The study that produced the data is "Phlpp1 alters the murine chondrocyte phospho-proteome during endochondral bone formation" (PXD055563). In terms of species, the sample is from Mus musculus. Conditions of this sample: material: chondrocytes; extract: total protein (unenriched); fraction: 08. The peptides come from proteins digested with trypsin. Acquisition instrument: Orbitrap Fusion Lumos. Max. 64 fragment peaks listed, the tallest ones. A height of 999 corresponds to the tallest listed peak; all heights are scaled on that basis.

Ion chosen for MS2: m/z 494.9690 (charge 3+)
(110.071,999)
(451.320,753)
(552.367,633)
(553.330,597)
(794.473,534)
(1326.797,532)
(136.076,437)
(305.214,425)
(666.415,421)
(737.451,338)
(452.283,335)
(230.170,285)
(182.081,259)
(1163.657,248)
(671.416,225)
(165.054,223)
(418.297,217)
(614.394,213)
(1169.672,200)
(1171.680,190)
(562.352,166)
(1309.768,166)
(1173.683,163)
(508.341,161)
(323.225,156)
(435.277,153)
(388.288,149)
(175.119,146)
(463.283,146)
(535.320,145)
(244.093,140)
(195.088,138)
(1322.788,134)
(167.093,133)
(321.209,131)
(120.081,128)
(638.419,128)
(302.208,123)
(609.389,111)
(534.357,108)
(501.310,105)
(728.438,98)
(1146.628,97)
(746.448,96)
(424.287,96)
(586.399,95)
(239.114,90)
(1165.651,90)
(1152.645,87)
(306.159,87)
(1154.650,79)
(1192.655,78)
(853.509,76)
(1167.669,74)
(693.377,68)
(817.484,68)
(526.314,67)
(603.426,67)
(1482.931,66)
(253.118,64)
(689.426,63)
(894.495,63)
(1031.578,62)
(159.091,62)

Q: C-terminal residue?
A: That is lysine (K).

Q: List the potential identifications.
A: [TMTpro]-FTLAGHTK[TMTpro] [99%]

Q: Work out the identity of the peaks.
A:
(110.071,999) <immonium H>
(451.320,753) <y1>
(552.367,633) <y2>
(553.330,597) <b2>
(794.473,534) <b5>
(1326.797,532) <?>
(136.076,437) <?>
(305.214,425) <tag ion>
(666.415,421) <b3>
(737.451,338) <b4>
(452.283,335) <b1>
(230.170,285) <?>
(182.081,259) <?>
(1163.657,248) <?>
(671.416,225) <y3-H2O>
(165.054,223) <?>
(418.297,217) <?>
(614.394,213) <?>
(1169.672,200) <?>
(1171.680,190) <?>
(562.352,166) <?>
(1309.768,166) <?>
(1173.683,163) <?>
(508.341,161) <?>
(323.225,156) <?>
(435.277,153) <?>
(388.288,149) <?>
(175.119,146) <?>
(463.283,146) <?>
(535.320,145) <b2-H2O>
(244.093,140) <?>
(195.088,138) <int GH>
(1322.788,134) <?>
(167.093,133) <int GH-CO>
(321.209,131) <?>
(120.081,128) <immonium F>
(638.419,128) <a3>
(302.208,123) <?>
(609.389,111) <?>
(534.357,108) <y2-H2O>
(501.310,105) <?>
(728.438,98) <y4-H2O>
(1146.628,97) <?>
(746.448,96) <y4>
(424.287,96) <a1>
(586.399,95) <?>
(239.114,90) <int HT>
(1165.651,90) <?>
(1152.645,87) <?>
(306.159,87) <?>
(1154.650,79) <?>
(1192.655,78) <?>
(853.509,76) <?>
(1167.669,74) <?>
(693.377,68) <?>
(817.484,68) <y5>
(526.314,67) <?>
(603.426,67) <?>
(1482.931,66) <?>
(253.118,64) <?>
(689.426,63) <y3>
(894.495,63) <?>
(1031.578,62) <?>
(159.091,62) <?>

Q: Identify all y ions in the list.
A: y1, y2, y3, y4 and y5.

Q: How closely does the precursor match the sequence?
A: theoretical_mz=494.9690; error=0.0 ppm.

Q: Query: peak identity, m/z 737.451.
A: The peak at m/z 737.451 is assigned to b4, which represents the first 4 residues (FTLA), charge 1+.